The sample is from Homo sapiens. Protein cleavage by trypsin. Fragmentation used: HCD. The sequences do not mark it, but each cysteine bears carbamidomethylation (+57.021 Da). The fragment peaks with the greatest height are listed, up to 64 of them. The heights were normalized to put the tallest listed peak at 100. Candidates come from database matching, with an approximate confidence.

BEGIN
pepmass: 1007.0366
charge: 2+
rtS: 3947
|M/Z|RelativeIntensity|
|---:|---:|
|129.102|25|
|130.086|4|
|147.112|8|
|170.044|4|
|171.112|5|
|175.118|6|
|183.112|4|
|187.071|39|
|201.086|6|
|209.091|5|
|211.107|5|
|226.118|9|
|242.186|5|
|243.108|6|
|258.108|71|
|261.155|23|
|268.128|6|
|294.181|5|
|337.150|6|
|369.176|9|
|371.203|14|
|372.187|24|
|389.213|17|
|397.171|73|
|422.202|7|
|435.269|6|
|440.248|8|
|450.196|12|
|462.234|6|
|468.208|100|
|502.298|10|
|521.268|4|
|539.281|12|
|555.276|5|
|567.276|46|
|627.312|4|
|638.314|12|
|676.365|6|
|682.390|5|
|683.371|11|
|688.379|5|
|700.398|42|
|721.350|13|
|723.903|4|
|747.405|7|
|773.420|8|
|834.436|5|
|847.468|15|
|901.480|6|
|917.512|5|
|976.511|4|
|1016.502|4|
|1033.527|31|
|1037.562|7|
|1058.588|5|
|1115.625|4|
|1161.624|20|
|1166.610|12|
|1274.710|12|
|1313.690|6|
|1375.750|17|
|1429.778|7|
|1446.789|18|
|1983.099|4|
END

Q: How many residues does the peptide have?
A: The peptide has 19 residues.

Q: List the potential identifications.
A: (-17.03)-QVGEAVATLKGEFPTLQNK
Probability correct: 0.99

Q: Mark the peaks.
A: 147.112 y1, 261.155 y2, 389.213 y3, 502.298 y4, 700.398 y6, 847.468 y7, 976.511 y8, 1033.527 y9, 1161.624 y10, 1274.710 y11, 1375.750 y12, 688.379 y12++, 1446.789 y13, 723.903 y13++, 211.107 b2, 268.128 b3, 397.171 b4, 468.208 b5, 567.276 b6, 638.314 b7, 1037.562 b11, 1166.610 b12, 129.102 y1-H2O, 130.086 y1-NH3, 371.203 y3-H2O, 372.187 y3-NH3, 682.390 y6-H2O, 683.371 y6-NH3, 1016.502 y9-NH3, 1429.778 y13-NH3, 450.196 b5-H2O, 721.350 b8-H2O, 834.436 b9-H2O, 183.112 a2, 369.176 a4, 539.281 a6, 171.112 int(AV), 187.071 int(GE), 201.086 int(EA), 242.186 int(LK), 243.108 int(QN), 258.108 int(GEA), 440.248 int(PTLQ), 462.234 int(KGEF)